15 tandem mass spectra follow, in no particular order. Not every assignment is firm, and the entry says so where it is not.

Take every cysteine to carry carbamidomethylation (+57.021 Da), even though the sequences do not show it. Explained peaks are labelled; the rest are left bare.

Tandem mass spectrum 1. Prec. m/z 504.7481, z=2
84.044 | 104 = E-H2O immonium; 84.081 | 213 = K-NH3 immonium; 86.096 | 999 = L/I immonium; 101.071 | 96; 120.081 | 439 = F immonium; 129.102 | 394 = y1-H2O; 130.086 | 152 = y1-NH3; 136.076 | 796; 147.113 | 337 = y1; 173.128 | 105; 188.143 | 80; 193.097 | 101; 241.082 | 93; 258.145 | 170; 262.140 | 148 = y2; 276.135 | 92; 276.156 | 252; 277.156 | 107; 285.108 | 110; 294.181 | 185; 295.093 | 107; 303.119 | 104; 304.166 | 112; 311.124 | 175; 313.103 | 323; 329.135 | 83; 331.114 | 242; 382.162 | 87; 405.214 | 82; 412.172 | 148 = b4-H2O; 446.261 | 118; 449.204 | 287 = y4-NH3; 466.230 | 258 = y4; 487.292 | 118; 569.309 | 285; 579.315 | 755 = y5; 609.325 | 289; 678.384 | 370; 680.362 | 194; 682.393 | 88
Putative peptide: GEKN[Deamidated]IGFN[Deamidated]K (probable, 85%)
Bond coverage: 4 of 8

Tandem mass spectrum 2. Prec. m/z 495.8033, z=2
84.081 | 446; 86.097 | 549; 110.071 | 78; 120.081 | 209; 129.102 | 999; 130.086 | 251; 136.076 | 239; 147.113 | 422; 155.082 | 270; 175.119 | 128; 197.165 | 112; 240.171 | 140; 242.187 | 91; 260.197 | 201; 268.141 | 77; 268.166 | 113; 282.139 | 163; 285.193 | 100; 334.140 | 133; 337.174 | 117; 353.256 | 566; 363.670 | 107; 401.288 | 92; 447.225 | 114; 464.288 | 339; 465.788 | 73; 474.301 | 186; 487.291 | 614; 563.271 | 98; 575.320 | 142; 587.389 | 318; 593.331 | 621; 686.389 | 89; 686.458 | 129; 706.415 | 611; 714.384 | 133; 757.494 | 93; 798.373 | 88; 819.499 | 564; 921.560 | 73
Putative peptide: none found

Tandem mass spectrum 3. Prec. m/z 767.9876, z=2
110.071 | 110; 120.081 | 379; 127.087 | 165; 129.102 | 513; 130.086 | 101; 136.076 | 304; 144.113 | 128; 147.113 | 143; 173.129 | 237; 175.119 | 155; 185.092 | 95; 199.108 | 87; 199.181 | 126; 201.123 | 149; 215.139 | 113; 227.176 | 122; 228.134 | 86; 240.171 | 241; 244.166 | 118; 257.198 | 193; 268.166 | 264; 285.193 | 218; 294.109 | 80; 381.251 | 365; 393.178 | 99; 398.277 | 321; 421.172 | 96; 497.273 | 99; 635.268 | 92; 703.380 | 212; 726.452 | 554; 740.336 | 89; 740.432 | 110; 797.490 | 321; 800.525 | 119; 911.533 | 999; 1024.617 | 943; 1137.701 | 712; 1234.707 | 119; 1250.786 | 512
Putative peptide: unassigned

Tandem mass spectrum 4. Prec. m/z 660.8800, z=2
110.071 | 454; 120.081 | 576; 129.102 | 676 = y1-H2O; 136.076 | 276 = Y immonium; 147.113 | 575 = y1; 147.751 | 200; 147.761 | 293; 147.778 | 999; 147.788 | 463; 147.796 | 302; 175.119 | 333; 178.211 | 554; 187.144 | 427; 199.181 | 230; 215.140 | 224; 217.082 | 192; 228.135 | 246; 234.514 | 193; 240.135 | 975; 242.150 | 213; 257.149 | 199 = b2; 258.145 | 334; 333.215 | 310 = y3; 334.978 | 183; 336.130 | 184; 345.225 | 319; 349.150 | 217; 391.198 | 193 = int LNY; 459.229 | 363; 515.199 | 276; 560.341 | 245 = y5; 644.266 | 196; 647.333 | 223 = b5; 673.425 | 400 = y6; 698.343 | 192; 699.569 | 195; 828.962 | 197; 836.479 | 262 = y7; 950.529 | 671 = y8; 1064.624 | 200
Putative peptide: [Acetyl]-TLLNYIQVSVK via the M+1 peak (probable, 90%)
Bond coverage: 7 of 10

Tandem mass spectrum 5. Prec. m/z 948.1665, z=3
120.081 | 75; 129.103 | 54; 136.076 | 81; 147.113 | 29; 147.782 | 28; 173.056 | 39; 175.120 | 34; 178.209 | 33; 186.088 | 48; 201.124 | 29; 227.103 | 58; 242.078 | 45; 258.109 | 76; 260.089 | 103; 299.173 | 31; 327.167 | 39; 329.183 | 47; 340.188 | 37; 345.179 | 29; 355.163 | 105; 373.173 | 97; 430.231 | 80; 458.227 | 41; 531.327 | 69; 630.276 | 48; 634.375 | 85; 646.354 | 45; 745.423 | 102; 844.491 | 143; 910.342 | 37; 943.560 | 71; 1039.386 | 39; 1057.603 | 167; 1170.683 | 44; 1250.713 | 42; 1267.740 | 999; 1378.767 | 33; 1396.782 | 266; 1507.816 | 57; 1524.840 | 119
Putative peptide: no confident match

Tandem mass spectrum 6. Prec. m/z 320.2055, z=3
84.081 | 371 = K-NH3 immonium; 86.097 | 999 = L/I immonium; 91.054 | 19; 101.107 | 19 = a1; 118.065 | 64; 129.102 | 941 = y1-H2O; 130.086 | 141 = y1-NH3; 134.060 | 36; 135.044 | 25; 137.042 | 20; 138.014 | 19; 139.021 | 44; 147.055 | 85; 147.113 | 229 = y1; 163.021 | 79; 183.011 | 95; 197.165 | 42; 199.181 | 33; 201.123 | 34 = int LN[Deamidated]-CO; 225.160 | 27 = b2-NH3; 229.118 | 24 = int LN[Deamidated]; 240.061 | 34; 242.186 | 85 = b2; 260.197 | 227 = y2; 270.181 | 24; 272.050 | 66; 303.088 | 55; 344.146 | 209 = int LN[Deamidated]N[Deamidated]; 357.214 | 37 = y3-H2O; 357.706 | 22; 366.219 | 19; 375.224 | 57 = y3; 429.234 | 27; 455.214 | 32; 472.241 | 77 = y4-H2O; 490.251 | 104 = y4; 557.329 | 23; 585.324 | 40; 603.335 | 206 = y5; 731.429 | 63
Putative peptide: KLLLN[Deamidated]N[Deamidated]IK via the M+1 peak (secure, 99%)
Bond coverage: 6 of 7

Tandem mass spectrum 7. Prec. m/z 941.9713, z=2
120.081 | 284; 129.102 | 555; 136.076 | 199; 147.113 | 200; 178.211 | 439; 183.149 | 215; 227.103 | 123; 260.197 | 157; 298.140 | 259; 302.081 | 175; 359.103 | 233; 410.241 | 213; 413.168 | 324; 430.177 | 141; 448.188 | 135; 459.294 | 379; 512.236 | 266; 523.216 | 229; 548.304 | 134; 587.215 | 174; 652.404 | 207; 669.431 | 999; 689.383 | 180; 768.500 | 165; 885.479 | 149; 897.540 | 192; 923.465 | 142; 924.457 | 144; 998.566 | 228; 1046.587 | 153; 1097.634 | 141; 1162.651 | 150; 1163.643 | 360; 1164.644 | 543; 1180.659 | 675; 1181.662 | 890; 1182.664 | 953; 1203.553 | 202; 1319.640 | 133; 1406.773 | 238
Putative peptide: unidentified

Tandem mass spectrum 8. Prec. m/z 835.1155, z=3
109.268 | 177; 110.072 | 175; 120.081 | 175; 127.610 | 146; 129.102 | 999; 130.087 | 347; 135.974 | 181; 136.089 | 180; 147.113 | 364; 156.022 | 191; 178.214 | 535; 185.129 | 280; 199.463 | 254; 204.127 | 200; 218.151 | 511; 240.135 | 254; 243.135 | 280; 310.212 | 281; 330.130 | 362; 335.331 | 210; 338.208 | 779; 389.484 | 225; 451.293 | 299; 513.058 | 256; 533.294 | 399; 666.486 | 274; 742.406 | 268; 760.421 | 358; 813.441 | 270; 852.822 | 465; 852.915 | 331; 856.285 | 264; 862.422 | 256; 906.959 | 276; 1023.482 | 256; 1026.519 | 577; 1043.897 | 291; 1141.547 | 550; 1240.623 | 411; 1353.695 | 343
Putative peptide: not identified

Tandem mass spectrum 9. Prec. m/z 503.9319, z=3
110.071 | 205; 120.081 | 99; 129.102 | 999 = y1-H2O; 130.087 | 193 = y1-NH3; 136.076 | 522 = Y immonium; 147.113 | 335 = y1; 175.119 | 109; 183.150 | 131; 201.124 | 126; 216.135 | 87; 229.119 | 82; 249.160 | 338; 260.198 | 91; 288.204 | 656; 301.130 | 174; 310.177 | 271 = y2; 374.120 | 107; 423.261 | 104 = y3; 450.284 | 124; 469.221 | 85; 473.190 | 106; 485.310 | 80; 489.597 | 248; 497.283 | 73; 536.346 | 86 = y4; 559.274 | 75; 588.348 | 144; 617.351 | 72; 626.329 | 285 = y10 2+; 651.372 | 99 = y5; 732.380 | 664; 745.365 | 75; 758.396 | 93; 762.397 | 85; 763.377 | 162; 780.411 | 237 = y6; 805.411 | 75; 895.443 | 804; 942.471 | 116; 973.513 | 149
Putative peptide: [Acetyl]-SKDLDKEDILYK via the M+1 peak (secure, 99%)
Bond coverage: 7 of 11

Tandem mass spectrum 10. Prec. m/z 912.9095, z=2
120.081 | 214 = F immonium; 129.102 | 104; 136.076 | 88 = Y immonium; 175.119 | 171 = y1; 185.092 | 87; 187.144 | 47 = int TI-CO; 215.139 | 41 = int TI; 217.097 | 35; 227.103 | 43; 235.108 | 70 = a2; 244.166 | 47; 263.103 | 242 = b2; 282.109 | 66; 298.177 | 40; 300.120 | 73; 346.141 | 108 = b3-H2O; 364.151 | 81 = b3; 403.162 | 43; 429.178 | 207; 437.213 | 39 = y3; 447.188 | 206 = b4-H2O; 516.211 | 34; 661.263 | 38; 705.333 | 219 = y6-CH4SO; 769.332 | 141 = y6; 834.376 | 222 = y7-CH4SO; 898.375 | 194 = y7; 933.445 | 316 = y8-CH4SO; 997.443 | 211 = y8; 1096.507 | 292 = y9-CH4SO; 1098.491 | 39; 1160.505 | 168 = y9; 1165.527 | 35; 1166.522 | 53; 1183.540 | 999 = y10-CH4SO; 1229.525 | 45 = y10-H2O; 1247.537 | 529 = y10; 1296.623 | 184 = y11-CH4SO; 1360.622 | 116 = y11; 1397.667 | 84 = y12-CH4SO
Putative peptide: FDTTISYVEGM[Oxidation]QFDR (secure, 99%)
Bond coverage: 10 of 14

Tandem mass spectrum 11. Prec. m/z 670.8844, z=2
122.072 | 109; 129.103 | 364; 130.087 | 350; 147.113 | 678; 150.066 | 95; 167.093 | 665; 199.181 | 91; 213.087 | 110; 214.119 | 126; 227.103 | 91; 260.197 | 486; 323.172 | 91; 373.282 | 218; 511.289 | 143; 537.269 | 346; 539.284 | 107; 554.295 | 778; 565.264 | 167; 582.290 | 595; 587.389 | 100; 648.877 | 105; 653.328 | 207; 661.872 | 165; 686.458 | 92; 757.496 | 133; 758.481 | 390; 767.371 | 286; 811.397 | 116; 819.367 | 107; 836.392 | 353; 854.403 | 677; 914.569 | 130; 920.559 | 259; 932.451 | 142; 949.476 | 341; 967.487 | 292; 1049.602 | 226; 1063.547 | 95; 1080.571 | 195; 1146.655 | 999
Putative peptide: not identified

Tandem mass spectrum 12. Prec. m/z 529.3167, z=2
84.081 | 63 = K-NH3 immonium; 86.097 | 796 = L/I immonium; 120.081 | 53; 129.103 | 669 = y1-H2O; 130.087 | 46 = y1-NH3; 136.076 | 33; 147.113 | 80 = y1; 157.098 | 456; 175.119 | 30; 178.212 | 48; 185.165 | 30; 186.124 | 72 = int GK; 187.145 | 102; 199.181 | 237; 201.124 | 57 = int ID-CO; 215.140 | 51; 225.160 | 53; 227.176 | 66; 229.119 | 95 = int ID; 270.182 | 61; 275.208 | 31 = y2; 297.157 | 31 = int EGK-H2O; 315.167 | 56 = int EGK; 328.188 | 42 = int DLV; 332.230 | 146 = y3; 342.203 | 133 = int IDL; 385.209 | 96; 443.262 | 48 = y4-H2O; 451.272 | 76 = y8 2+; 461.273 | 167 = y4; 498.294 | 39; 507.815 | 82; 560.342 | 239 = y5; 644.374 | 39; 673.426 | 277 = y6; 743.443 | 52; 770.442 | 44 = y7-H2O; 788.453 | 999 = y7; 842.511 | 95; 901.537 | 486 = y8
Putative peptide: [Acetyl]-LIDLVEGKK via the M+1 peak (probable, 90%)
Bond coverage: 8 of 8

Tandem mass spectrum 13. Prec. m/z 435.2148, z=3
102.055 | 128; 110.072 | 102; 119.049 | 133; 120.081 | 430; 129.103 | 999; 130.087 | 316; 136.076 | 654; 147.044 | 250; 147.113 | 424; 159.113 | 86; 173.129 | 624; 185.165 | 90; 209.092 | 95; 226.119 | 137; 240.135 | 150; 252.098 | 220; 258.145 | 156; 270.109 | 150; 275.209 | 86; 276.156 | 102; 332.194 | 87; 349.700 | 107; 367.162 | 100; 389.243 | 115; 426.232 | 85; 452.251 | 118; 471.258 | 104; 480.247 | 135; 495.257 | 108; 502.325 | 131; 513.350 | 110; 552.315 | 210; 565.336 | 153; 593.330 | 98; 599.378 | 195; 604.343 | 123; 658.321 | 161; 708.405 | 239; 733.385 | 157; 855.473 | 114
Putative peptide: no reliable match

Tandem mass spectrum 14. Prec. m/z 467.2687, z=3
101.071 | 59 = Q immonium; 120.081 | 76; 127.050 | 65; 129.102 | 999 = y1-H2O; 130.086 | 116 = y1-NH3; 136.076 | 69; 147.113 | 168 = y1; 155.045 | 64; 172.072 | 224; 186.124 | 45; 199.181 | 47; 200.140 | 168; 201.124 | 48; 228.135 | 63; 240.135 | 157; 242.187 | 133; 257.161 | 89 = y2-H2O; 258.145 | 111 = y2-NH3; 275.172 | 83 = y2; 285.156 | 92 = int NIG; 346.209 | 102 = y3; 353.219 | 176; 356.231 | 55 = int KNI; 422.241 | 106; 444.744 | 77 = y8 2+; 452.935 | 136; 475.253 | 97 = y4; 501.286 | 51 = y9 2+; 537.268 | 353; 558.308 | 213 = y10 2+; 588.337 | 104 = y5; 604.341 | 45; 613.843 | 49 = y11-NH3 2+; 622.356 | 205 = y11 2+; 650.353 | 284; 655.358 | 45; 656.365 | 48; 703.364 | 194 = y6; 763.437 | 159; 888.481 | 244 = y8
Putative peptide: [Acetyl]-LKNIGKDLEAQK via the M+1 peak (probable, 90%)
Bond coverage: 10 of 11

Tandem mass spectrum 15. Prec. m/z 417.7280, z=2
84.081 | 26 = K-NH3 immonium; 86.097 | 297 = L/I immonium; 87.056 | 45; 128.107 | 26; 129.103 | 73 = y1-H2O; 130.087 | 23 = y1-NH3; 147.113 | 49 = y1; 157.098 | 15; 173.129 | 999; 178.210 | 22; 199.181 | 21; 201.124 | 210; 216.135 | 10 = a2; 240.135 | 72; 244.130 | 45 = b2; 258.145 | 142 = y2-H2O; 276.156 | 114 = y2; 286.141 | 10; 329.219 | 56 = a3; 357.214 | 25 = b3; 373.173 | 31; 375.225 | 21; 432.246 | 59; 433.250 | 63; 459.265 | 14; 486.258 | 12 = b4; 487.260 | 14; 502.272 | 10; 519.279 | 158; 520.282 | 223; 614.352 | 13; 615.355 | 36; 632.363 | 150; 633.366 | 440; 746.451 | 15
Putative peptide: KN[Deamidated]LEAEK via the M+2 peak (secure, 99%)
Bond coverage: 5 of 6

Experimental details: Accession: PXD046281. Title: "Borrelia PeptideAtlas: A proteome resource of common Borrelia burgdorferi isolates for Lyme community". Sample from Borreliella burgdorferi. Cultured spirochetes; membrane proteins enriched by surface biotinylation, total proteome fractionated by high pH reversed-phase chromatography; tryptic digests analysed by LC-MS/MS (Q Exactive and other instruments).